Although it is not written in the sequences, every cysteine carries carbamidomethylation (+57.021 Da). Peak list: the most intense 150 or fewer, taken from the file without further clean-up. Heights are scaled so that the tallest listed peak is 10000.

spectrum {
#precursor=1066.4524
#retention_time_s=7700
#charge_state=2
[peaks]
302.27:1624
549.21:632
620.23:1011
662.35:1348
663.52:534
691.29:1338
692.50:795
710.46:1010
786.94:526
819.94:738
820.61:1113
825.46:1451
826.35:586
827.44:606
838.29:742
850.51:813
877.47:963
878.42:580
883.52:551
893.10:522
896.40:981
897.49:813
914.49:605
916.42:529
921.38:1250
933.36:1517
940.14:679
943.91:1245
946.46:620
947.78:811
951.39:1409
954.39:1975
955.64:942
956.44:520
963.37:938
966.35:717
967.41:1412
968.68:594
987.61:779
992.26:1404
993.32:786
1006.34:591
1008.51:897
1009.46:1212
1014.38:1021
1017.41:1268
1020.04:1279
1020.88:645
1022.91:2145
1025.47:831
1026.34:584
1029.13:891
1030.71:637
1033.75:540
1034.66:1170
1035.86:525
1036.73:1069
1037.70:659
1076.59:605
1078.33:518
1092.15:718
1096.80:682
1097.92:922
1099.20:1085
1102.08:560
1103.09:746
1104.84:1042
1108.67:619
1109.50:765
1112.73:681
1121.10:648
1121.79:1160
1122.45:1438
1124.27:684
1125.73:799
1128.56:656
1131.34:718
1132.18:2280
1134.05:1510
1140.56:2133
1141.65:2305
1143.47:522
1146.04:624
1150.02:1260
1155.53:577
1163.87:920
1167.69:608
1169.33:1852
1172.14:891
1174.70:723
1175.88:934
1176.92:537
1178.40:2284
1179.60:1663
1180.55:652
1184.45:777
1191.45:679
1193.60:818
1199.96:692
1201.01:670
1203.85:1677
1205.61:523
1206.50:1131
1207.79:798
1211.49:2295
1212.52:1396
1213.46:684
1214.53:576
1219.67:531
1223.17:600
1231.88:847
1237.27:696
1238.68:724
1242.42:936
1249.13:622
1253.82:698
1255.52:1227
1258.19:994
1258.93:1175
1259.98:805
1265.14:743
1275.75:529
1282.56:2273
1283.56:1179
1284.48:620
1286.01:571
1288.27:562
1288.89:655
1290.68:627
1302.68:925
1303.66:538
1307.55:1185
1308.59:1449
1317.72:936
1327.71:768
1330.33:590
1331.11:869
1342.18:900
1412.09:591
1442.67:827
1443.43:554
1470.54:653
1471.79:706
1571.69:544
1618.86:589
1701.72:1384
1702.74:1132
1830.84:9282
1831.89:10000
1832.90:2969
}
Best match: DEKAAFYEWAACQMEPW (prob. 99%)
Mods: only the fixed ones
Chemical formula: C97H130N22O29S2
Theoretical neutral mass: 2130.8815 Da
Precursor mass error: +4.1 ppm
Protein match: Glutamate synthase [NADH] (glt1, Q9C102)
Position in protein: 384-400
Precursor neutral mass: 2130.890 Da
Ion assignments:
| m/z | ion |
|---|---|
| 302.27 | y2 |
| 662.35 | b6 |
| 663.52 | b6+i |
| 825.46 | b7 |
| 826.35 | b7+i |
| 850.51 | y6 |
| 921.38 | y7 |
| 954.39 | b8 |
| 992.26 | y8 |
| 993.32 | y8+i |
| 1122.45 | b9-18 |
| 1140.56 | b9 |
| 1178.40 | y9 |
| 1179.60 | y9+i |
| 1193.60 | b10-18 |
| 1211.49 | b10 |
| 1212.52 | b10+i |
| 1282.56 | b11 |
| 1283.56 | b11+i |
| 1307.55 | y10 |
| 1442.67 | b12 |
| 1470.54 | y11 |
| 1701.72 | b14 |
| 1702.74 | b14+i |
| 1830.84 | b15 |
| 1831.89 | b15+i |

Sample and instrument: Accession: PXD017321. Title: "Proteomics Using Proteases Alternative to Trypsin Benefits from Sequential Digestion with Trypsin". Sample species: Schizosaccharomyces pombe OY26. Sample conditions: strain: oy26; material: whole cell lysate; extract: in-gel digest with AspN. Peptides were generated by digestion with Asp-N. Peptides were fragmented with CID and the spectra were recorded on LTQ Orbitrap Elite. MS2 resolution: low (0.5 m/z tolerance).